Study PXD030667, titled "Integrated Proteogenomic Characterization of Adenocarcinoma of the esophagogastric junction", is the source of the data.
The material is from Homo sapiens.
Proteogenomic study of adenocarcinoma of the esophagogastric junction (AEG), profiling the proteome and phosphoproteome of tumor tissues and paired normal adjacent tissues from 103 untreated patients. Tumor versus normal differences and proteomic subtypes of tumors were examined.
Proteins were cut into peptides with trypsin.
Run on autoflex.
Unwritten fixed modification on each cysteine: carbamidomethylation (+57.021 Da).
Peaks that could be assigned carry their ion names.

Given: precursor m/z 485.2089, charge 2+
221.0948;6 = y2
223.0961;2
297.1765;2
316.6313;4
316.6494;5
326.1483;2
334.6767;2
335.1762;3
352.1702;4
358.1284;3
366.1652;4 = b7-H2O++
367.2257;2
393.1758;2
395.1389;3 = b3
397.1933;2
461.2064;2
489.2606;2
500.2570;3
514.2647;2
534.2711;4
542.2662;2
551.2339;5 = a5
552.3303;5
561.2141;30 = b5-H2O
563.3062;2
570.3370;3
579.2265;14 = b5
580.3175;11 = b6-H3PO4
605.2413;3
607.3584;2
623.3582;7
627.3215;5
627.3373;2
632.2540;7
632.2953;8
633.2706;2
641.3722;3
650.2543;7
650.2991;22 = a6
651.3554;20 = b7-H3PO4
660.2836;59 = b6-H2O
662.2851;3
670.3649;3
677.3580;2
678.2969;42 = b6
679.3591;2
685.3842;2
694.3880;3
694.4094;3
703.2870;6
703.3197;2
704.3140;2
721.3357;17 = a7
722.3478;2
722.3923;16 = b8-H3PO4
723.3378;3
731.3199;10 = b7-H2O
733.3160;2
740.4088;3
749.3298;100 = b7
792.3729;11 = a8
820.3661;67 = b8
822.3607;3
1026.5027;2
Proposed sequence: ARS[Phospho]PSVAAM (very high)
Share of listed intensity explained: 74%
Order not shown by the fragments: A1-S3, P4-S5